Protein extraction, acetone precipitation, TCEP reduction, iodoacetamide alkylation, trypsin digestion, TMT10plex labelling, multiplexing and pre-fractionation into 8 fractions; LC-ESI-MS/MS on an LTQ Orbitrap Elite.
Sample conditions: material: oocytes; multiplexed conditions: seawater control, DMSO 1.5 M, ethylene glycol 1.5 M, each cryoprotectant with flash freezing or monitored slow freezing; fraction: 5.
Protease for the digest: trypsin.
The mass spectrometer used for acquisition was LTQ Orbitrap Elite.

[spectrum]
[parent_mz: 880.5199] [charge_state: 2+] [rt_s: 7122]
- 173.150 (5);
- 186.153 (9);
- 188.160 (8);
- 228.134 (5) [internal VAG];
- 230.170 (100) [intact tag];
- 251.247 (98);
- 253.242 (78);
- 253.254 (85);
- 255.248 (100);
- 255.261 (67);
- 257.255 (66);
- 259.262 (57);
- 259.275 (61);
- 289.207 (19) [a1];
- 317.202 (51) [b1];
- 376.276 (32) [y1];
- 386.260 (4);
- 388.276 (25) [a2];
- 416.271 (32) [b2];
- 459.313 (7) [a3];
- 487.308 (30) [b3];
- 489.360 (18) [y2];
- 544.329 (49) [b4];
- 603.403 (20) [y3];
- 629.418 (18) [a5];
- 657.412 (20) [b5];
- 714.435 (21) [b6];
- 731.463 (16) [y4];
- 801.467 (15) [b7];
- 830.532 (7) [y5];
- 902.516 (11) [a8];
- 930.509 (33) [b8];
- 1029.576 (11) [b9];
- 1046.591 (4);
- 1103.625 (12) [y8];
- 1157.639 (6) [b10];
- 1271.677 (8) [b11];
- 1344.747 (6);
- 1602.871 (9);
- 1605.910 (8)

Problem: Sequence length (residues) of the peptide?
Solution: 13 residues long.

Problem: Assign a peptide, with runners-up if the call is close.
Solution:
* (tmt)-SVAGIGSEVQNLK(tmt) (99%)

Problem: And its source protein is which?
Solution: EF-hand domain-containing protein (MGAL_10B079680, A0A8B6CJY1), residues 118 to 130.

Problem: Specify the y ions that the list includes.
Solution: y1, y2, y3, y4, y5 and y8.

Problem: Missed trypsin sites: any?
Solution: Count: 0.

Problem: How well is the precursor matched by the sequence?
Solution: theoretical_mz=880.5195; error=+0.4 ppm.